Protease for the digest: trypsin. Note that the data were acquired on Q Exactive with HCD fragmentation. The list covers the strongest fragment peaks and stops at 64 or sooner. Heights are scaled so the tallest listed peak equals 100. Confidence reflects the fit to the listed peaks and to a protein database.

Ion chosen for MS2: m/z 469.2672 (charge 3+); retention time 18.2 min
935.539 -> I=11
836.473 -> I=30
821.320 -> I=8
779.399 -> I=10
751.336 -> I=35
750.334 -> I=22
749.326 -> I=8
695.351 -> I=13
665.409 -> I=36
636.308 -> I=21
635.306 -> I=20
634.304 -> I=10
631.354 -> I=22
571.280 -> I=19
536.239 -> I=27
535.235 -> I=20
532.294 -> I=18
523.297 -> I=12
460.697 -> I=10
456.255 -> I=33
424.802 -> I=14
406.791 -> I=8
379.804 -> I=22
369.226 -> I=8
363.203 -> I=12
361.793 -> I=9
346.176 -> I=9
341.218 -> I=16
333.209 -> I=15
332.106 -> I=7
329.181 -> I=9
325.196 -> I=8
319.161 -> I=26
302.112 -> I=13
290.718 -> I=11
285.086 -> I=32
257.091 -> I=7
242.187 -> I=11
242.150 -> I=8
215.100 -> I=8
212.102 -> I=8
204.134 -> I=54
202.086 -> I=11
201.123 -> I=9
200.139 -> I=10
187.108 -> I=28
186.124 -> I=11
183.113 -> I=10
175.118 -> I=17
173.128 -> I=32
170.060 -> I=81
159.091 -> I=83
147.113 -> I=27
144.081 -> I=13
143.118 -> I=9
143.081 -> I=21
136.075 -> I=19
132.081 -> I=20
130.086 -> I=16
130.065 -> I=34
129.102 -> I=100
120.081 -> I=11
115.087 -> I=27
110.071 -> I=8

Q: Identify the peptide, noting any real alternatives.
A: AASIQVGNPARPPK - 99%

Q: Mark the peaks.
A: 115.087 -> a2, 129.102 -> y1-H2O, 130.086 -> y1-NH3, 143.081 -> b2, 147.113 -> y1, 212.102 -> b3-H2O, 333.209 -> y6 2+, 341.218 -> y3, 665.409 -> y6, 836.473 -> y8, 935.539 -> y9

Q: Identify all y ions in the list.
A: y1, y3, y6, y8 and y9.

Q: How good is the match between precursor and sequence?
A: Against the calculated m/z of 469.2685, the error is -2.8 ppm.

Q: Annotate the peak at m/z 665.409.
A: For m/z 665.409, the assignment is y6: the last 6 residues (PARPPK), charge 1+.